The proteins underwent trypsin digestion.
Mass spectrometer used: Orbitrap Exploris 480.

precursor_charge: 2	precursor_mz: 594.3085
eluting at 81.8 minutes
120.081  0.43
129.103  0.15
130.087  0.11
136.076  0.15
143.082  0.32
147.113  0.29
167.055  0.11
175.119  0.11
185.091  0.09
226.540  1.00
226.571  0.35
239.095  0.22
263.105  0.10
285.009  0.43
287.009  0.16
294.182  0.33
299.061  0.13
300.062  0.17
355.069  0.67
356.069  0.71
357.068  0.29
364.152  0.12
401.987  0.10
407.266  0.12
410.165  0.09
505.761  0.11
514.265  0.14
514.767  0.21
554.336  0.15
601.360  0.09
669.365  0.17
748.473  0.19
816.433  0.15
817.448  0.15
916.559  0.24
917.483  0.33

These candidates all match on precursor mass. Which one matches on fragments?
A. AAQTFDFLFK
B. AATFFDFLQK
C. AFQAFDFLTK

AAQTFDFLFK, option A.

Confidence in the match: near certain
Assignments: 147.113: y_1, 294.182: y_2, 407.266: y_3, 554.336: y_4, 669.365: y_5, 816.433: y_6, 917.483: y_7, 143.082: b_2, 129.103: y_1-H2O, 130.087: y_1-NH3, 514.265: y_8-H2O²⁺, 514.767: y_8-NH3²⁺, 364.152: int(TFD), 120.081: imm(F)